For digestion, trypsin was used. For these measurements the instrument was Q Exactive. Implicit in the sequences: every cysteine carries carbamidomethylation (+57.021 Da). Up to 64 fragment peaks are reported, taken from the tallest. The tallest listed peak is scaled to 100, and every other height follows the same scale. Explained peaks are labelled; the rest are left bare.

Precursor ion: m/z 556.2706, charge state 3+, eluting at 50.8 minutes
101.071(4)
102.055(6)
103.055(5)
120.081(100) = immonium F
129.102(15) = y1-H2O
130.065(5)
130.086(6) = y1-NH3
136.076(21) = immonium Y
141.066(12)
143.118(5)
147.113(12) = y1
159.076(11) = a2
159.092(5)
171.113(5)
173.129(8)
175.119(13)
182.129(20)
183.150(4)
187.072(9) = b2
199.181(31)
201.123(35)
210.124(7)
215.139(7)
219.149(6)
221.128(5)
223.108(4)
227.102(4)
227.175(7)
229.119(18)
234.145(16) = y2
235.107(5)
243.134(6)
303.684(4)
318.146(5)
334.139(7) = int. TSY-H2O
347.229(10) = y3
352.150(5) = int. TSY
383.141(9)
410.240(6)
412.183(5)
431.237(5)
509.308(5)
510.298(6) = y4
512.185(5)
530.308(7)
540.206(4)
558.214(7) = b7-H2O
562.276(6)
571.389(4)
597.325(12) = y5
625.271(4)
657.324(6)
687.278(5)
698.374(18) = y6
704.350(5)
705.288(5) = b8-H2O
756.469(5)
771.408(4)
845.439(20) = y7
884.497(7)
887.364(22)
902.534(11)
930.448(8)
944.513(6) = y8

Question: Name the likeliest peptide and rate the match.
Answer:
1. ADGSGTSFVFTSYLSK 99%

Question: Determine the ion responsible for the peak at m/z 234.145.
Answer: The ion y2 accounts for m/z 234.145: the last 2 residues (SK), charge 1+.